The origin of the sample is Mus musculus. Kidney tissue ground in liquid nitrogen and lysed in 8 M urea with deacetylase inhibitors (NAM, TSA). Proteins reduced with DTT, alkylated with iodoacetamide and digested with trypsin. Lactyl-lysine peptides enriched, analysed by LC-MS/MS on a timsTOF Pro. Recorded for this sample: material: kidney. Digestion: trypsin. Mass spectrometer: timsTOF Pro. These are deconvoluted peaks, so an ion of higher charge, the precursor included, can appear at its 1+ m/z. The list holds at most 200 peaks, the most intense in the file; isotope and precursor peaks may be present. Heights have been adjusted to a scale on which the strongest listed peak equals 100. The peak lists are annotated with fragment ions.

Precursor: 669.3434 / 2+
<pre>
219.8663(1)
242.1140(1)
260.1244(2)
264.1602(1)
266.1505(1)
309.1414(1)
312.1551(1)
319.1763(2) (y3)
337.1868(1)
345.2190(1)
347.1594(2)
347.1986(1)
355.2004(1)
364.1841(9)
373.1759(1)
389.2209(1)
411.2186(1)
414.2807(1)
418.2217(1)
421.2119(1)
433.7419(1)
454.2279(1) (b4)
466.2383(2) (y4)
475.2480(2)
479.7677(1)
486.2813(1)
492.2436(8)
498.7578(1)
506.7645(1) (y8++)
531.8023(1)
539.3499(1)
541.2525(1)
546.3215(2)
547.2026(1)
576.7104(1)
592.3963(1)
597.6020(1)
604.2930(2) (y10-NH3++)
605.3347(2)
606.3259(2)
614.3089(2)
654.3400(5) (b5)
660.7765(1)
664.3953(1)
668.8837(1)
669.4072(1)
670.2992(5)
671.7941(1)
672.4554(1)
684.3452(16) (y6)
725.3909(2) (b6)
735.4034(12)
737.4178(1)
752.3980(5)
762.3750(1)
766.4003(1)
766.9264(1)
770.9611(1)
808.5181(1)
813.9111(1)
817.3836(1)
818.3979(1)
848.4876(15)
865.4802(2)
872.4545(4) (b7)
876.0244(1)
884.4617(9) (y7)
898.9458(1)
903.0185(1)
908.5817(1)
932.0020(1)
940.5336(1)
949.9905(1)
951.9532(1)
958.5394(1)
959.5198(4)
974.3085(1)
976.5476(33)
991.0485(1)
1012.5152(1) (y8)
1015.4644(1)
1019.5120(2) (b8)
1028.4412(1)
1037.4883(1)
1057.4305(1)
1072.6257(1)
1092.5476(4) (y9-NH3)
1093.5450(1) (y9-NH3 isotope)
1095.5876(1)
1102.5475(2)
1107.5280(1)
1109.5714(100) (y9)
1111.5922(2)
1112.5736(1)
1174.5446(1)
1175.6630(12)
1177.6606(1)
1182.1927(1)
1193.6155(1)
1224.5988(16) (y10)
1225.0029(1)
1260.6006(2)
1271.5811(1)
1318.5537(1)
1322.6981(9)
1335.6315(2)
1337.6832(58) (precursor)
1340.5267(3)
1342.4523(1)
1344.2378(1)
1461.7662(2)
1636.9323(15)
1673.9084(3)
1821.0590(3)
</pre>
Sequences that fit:
1. LDPQK(+72.02)AFFSGR (fairly high, 90%)
Molecular formula: C61H92N16O18
Calculated monoisotopic mass: 1336.6775 Da
Precursor error: -4.0 ppm
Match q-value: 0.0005
From protein: Peroxisomal multifunctional enzyme type 2 (Hsd17b4, P51660)
Residues: 702-712
Species: Mus musculus